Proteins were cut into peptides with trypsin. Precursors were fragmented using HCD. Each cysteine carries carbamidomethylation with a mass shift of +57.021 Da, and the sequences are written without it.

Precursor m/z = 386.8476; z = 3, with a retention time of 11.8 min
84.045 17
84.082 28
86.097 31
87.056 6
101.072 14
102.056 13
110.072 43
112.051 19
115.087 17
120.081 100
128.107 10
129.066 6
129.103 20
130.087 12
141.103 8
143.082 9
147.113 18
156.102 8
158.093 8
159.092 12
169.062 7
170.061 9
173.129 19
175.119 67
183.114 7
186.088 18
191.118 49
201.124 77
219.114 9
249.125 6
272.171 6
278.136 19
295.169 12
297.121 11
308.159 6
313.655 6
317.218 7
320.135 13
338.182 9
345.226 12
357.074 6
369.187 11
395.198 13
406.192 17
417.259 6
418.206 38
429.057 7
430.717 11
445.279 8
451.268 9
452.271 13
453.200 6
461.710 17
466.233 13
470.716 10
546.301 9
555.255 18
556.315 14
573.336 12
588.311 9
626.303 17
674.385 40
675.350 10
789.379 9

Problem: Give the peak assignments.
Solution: 175.12 -> y(1), 418.21 -> y(4), 278.14 -> y(5)++, 626.30 -> y(6), 313.66 -> y(6)++, 406.19 -> y(8)++, 470.72 -> y(9)++, 219.11 -> b(2), 158.09 -> y(1)-NH3, 461.71 -> y(9)-H2O++, 191.12 -> a(2), 84.05 -> immonium E-H2O, 101.07 -> immonium Q, 102.06 -> immonium E, 110.07 -> immonium H, 120.08 -> immonium F

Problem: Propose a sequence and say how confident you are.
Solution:
1) AFEGQAHGADR	very strong, 99%

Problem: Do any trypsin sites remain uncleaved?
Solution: None were missed.